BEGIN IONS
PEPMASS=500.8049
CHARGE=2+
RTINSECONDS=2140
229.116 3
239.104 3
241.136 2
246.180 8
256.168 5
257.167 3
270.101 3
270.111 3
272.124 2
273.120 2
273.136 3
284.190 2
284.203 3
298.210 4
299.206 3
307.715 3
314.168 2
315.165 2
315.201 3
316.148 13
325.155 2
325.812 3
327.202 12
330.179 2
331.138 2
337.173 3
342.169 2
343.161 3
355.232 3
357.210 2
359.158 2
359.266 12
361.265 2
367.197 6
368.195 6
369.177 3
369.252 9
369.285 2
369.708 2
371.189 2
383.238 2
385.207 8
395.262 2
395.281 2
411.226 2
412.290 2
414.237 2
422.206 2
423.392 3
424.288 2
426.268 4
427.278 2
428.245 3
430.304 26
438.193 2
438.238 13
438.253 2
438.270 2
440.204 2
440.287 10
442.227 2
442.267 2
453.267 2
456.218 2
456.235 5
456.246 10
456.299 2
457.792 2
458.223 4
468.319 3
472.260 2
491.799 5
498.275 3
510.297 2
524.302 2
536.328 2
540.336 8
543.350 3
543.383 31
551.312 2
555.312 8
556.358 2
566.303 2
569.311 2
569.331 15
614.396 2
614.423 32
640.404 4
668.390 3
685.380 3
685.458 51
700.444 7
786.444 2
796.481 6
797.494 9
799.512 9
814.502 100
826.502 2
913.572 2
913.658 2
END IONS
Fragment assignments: internal VE 229.116, y2 246.180, internal EAA 272.124, internal IAL 298.210, y6-NH3(2+) 299.206, y6(2+) 307.715, b3 316.148, internal AAIA 327.202, y3 359.266, b4-H2O 369.177, internal AIAL 369.252, internal EAAI 385.207, y4-H2O 412.290, y4 430.304, b5 458.223, precursor-H2O(2+) 491.799, y5 543.383, y6 614.423, y7 685.458, y8 814.502, y9 913.572
Proposed peptides:
- SVEAAIALVK	99%
Mods: none; Molecular formula: C45H81N11O14; Theoretical neutral mass: 999.5964 Da; Error: -1.2 ppm; Backbone bonds with an ion: 8 of 9; Source protein: Large ribosomal subunit protein uL1 (rplA, B8H0P3); Residues: 20-29; Protein's organism: Caulobacter vibrioides; Order not shown by the fragments: V9-K10

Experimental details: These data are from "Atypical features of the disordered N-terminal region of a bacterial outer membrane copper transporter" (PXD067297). Organism of origin: Caulobacter vibrioides NA1000. The protease used was trypsin. For these measurements the instrument was timsTOF Pro.